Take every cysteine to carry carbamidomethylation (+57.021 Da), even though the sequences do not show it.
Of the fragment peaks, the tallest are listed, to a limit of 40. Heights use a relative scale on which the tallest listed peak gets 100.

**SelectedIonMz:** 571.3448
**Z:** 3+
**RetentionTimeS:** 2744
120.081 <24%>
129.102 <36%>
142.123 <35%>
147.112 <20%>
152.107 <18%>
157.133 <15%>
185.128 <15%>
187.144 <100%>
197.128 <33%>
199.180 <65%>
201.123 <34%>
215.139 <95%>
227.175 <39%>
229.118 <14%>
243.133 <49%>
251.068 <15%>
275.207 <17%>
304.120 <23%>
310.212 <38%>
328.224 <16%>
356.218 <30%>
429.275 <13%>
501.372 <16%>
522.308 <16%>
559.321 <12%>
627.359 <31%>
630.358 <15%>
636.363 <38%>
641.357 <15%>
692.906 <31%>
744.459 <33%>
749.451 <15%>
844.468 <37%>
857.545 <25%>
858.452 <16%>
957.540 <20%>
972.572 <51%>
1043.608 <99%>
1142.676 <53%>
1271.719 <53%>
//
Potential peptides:
1. LTLIEVADLNELLKK - 99%
Modified residues: none | Monoisotopic mass: 1711.0131 Da | Explained intensity: 80% | Observed mass: 1711.013 Da | Order taken from the database: L1-T2, N10-E11
Ions assigned:
ion	m/z
y1-H2O	129.102
y1	147.112
a2	187.144
b2-H2O	197.128
internal LI-CO	199.180
internal EV-CO	201.123
b2	215.139
internal LI	227.175
internal EV	229.118
internal IE	243.133
y2	275.207
b3-H2O	310.212
b3	328.224
internal LIE	356.218
y7^2+	429.275
y4	501.372
y9^2+	522.308
y11-H2O^2+	627.359
y11^2+	636.363
y12^2+	692.906
y6	744.459
y13^2+	749.451
y7	857.545
y8	972.572
y9	1043.608
y10	1142.676
y11	1271.719

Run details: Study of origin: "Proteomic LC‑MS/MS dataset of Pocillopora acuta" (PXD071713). The specimen is from Pocillopora acuta. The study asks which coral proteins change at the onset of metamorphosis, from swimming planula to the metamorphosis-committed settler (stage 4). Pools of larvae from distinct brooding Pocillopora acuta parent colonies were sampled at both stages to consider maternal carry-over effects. Sample conditions: material: whole larvae (pool of 10); time: stage 4 settler. Enzyme: trypsin. The instrument was Q Exactive HF, and the fragmentation method was HCD.